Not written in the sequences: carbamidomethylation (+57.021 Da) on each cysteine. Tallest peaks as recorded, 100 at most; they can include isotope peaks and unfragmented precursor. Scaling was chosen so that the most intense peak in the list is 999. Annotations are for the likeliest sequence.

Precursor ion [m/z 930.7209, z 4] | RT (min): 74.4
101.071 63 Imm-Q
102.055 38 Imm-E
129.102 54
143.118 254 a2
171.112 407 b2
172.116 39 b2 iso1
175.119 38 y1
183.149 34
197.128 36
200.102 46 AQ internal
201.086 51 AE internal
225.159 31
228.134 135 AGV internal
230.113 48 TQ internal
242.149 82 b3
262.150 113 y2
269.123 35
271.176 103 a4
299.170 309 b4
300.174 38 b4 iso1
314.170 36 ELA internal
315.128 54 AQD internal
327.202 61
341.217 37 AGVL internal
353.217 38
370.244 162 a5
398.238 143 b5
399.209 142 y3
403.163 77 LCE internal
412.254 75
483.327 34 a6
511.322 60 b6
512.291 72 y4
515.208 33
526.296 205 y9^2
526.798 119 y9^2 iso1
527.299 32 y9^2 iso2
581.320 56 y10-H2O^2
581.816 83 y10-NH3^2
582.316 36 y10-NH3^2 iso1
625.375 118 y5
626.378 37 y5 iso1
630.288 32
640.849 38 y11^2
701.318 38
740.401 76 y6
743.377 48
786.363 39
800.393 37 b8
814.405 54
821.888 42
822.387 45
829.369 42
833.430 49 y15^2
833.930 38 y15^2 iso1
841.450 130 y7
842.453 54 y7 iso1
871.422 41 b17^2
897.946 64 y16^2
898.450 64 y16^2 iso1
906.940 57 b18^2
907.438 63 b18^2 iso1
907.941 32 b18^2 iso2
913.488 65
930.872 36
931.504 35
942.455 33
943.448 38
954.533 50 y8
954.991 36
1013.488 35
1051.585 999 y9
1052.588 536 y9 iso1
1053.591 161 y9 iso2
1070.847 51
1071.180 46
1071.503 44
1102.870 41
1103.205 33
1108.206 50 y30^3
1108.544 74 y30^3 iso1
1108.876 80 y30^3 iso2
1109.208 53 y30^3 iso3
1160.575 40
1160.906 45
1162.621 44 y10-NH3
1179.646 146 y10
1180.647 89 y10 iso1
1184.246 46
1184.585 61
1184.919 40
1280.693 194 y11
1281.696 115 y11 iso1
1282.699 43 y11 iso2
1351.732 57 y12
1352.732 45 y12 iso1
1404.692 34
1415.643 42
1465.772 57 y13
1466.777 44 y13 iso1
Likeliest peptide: VAAGVLCELAQDKEGAEAIEAENATQPLTDLLHSR - high
Modified residues: only the fixed ones
Molecular formula: C157H259N45O57S
Theoretical neutral mass: 3718.8472 Da
Mass error: +2.0 ppm
Explained intensity: 82%
Bonds covered: 23 of 34
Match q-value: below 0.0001
Precursor neutral mass: 3718.854 Da

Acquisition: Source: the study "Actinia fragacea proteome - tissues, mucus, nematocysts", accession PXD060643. The sample under study is from Actinia fragacea. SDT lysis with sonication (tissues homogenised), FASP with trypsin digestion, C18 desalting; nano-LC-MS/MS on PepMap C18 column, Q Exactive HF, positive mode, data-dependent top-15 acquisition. The sample: material: nematocysts; extract: SDT buffer protein extract, trypsin digest. Peptides were produced with trypsin as the protease. The mass spectrometer used for acquisition was Q Exactive HF.